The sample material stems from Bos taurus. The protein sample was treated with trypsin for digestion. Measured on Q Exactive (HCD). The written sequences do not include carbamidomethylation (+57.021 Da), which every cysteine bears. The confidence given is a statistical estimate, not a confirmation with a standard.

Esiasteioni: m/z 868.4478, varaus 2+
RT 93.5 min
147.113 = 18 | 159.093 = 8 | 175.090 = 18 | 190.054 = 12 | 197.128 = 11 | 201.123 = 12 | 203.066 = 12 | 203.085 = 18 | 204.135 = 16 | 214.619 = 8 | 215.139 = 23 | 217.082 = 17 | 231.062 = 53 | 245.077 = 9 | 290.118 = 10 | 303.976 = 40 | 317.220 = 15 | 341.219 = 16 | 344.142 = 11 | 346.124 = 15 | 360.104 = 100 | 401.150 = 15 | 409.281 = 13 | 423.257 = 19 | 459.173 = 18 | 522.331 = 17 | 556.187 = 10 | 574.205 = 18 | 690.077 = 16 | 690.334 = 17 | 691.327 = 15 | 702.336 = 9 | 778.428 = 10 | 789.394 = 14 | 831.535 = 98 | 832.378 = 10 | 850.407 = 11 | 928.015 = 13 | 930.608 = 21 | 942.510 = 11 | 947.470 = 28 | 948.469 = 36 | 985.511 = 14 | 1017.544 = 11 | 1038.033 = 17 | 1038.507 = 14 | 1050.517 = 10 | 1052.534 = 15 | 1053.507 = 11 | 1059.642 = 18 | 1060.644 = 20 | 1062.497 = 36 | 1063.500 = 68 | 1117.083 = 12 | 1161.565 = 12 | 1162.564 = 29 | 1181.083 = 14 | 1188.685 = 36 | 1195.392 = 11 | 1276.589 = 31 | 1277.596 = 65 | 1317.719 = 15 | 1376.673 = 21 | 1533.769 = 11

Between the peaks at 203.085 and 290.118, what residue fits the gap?
That is a gap of 87.033, so it matches serine (S) (residue mass 87.032).

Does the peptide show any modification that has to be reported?
No modifications to list.

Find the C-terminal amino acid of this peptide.
K, lysine.

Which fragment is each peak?
y1 147.113; a2 175.090; b2 203.085; b3 290.118; int. SEE 346.124; b4-H2O 401.150; int. VPLV 409.281; y3 423.257; y4 522.331; y7 831.535; y8 930.608; y9 1059.642; y9 13C 1060.644; y10 1188.685; y11 1317.719

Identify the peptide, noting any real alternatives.
MASEEEEVPLVVYLK
Estimated confidence: 99%
Other possibilities: none

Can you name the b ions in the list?
b2 and b3.